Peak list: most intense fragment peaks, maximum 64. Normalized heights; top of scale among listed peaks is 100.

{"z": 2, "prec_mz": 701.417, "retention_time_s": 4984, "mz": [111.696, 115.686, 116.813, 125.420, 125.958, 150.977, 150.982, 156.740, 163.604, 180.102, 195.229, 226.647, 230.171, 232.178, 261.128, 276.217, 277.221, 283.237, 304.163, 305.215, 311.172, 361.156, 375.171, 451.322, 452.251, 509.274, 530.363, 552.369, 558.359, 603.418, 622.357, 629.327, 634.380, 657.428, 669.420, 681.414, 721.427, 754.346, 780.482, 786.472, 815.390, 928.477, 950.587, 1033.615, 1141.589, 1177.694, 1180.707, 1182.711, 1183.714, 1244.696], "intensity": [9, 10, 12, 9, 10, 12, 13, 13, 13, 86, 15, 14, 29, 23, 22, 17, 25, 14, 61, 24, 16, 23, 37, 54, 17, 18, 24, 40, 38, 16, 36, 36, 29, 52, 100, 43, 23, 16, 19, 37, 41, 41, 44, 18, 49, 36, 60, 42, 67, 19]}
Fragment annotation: y1 +K[TMTpro] 451.322 | y2 +T 552.369 | y3 +E 681.414 | y4 +V 780.482 | y6 +GL 950.587 | b1 +[TMTpro]-M[Oxidation] 452.251 | b2 +G 509.274 | b3 +L 622.357 | b4 +V 721.427 | b3-CH4SO 558.359 | b4-CH4SO 657.428 | b5-CH4SO 786.472 | p-CH4SO++ 669.420 | intact tag 305.215
Leading candidate: [TMTpro]-M[Oxidation]GLVETK[TMTpro] (very high, 99%)
Mods: a TMTpro tag on the N-terminus, oxidation on M1 and a TMTpro tag on K7 | Elemental formula: C49[13C]14H110N10[15N]4O18S | Monoisotopic mass: 1400.8194 Da | Share of listed intensity explained: 36% | Cleavages seen: 6 of 6 | Taxon: Mus musculus | Precursor neutral mass: 1400.819 Da | Residues whose order the peaks leave open: none

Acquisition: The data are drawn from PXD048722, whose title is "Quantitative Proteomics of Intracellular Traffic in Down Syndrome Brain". Sample origin: Mus musculus. Experimental condition: strain: Ts65Dn x B6C3F1 offspring; material: cerebral cortex synaptic fraction; extract: Triton-insoluble synaptic fraction. For digestion, trypsin was used. Instrument = Orbitrap Fusion.